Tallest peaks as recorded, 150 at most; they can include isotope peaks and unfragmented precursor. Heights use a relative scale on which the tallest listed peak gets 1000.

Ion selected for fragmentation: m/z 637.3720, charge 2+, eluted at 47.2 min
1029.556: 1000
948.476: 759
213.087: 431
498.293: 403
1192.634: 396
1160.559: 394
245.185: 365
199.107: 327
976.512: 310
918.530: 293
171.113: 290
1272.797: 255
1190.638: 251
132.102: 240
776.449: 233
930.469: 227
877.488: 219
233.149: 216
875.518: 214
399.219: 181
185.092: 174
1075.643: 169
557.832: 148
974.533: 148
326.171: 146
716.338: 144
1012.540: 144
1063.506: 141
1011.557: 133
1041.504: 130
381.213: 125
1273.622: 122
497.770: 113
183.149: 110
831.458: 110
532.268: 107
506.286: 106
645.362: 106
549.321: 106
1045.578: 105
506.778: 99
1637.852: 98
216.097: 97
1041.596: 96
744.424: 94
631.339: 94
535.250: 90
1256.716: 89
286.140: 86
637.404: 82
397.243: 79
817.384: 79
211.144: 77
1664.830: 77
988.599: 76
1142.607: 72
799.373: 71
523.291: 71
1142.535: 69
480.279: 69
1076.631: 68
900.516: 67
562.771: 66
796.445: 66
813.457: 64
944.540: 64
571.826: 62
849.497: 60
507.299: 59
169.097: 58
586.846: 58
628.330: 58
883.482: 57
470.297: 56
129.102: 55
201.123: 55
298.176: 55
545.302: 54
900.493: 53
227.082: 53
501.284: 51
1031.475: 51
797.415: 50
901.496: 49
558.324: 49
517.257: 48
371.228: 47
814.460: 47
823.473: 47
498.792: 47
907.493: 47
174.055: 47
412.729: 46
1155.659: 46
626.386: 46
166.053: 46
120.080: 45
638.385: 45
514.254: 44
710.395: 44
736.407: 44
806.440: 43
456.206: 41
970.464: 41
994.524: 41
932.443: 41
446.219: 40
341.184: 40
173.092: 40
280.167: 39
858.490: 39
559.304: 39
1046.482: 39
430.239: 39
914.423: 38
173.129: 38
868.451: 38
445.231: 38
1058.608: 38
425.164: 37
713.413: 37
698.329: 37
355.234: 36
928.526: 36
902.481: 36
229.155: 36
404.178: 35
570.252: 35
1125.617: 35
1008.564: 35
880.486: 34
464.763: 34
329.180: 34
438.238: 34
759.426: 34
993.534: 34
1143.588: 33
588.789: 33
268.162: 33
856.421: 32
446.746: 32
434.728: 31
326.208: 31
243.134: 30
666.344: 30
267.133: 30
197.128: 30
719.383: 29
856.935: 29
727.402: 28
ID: TPSLVKSTSQLL
Certainty: 0.99
Modifications: none | Elemental formula: C56H100N14O19 | Monoisotopic mass: 1272.7289 Da | Precursor error: +0.4 ppm | Source protein: ATP synthase F(0) complex subunit C2, mitochondrial (ATP5MC2, Q06055) | Protein positions: 10-21 | Protein's organism: Homo sapiens | Precursor neutral mass: 1272.729 Da | Residues the ladder does not order: T8-Q10
Marked peaks: y1 = 132.102, a2 = 171.113, b2 = 199.107, y2 = 245.185, PSL-H2O internal = 280.167, b3 = 286.140, PSL internal = 298.176, SQL internal = 329.180, y3-H2O = 355.234, a4 = 371.228, b4-H2O = 381.213, PSLV internal = 397.243, b4 = 399.219, STSQ internal = 404.178, a5 = 470.297, b5-H2O = 480.279, b5 = 498.293, b11 2+ = 571.826, y11 2+ = 586.846, b6 = 626.386, b7 = 713.413, y7-NH3 = 759.426, y7 = 776.449, y8-NH3 = 858.490, y8 = 875.518, b9-H2O = 883.482, y9 = 988.599, b10 = 1029.556, y10-NH3 = 1058.608, y10 = 1075.643, b11-NH3 = 1125.617, y11-NH3 = 1155.659

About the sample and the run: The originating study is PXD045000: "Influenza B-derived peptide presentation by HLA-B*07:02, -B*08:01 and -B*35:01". Organism of origin: Homo sapiens. Sample details: strain: C1R.B*07:02; material: B-lymphoblastoid cells; genotype: transfected with HLA-B*07:02; treatment: uninfected; extract: HLA class I peptides immunopurified with W6/32 antibody; fraction: pool 1. Digestion: none; peptides measured without protease treatment. Mass spectrometer: Q Exactive.